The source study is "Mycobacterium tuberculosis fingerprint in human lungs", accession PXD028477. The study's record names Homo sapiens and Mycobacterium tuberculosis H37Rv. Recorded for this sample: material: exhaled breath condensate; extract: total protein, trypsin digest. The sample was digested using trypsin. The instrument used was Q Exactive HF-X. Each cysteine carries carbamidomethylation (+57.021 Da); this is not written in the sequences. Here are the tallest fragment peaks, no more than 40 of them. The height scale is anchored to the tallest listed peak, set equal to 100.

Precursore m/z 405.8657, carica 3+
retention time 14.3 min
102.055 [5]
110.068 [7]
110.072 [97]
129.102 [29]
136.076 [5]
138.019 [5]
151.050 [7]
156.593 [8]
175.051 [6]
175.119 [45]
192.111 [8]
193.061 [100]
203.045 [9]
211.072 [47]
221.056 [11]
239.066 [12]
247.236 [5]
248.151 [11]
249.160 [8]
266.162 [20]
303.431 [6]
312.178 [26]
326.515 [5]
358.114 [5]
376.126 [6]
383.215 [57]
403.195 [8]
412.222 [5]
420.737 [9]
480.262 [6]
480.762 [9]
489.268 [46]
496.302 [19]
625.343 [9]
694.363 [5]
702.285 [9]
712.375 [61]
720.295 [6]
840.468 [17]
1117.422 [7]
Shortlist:
* DTHKSEIAHR + a sodium ion in place of a proton (+21.982 Da) (site open) | 90%
Neutral mass: 1214.575 Da
Peak identities: 175.119: y1+ +R, 312.178: y2+ +H, 156.593: y2++, 383.215: y3+ +A, 192.111: y3++, 496.302: y4+ +I, 625.343: y5+ +E, 712.375: y6+ +S, 840.468: y7+ +K, 420.737: y7++, 489.268: y8++ +H, 326.515: y8+++, 239.066: b2+ +D(+21.98)T, 376.126: b3+ +H, 720.295: b6+ +KSE, 694.363: y6-H2O+, 412.222: y7-NH3++, 480.262: y8-H2O++, 221.056: b2-H2O+, 358.114: b3-H2O+, 702.285: b6-H2O+, 211.072: a2+, 266.162: internal-HK, 102.055: imm(E), 110.072: imm(H)